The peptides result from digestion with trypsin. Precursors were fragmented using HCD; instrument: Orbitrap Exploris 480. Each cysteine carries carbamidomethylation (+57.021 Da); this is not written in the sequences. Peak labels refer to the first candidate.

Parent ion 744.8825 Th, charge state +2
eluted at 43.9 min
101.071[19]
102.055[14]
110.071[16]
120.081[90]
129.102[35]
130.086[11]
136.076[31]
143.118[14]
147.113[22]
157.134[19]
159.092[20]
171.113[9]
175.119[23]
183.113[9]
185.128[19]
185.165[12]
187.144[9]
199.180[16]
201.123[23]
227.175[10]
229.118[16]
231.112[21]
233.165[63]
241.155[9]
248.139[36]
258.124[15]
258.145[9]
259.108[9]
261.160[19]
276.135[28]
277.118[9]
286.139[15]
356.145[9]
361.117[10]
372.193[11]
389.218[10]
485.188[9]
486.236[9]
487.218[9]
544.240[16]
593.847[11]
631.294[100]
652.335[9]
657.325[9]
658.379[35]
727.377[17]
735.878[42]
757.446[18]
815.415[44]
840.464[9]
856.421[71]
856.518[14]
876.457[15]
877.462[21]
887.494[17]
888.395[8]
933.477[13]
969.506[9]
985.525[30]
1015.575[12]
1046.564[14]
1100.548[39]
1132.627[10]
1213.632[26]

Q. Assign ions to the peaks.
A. 631.294 (y5), 120.081 (immonium F), 233.165 (internal FI-CO), 815.415 (y7), 735.878 (prec-H2O 2+), 1100.548 (y10), 248.139 (a2), 129.102 (y1-H2O), 985.525 (y9), 276.135 (b2), 201.123 (internal ID-CO), 147.113 (y1), 185.128 (internal LA), 261.160 (internal FI), 157.134 (internal LA-CO), 101.071 (a1), 727.377 (b7-H2O), 544.240 (b5-NH3), 229.118 (internal ID), 258.124 (b2-H2O), 286.139 (internal IDG), 143.118 (internal GL-CO), 102.055 (immonium E), 130.086 (y1-NH3), 372.193 (b3-NH3), 389.218 (b3), 657.325 (b6-NH3), 171.113 (internal GL), 840.464 (b8-H2O), 486.236 (b4-H2O), 356.145 (internal PEE), 485.188 (internal PEEE), 487.218 (b4-NH3), 258.145 (y2-H2O), 259.108 (b2-NH3)

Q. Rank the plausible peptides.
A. QFIDGLALPEEEK - 0.99

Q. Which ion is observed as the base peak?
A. It is y5 at m/z 631.294: the last 5 residues (PEEEK), charge 1+.

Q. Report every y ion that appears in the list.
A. y1, y5, y7, y9 and y10.

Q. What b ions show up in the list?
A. b2 and b3.

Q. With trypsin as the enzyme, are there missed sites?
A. Count: 0.